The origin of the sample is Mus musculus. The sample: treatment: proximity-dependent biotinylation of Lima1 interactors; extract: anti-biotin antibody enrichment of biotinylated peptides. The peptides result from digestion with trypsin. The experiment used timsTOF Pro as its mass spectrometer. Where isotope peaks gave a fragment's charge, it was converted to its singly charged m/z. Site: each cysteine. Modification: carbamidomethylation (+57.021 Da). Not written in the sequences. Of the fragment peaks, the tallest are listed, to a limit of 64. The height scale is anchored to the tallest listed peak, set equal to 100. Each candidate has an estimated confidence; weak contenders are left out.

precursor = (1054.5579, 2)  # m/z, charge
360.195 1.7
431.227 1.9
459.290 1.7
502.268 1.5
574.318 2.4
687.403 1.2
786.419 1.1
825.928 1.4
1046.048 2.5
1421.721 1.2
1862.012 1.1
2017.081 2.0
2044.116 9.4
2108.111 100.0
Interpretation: M[Oxidation]VLAAAGGVEHQQLLDLAQK
How sure: 90%
PTMs: oxidation on M1 | Matched intensity: 90% | Backbone bonds with an ion: 8 of 19 | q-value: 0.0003 | Neutral mass: 2107.101 Da
Explained peaks: [(360.195, "b3"), (431.227, "b4"), (459.290, "y4"), (502.268, "b5"), (574.318, "y5"), (687.403, "y6"), (786.419, "b9"), (1046.048, "p-NH3^2"), (1421.721, "b14"), (1862.012, "y18"), (2108.111, "p")]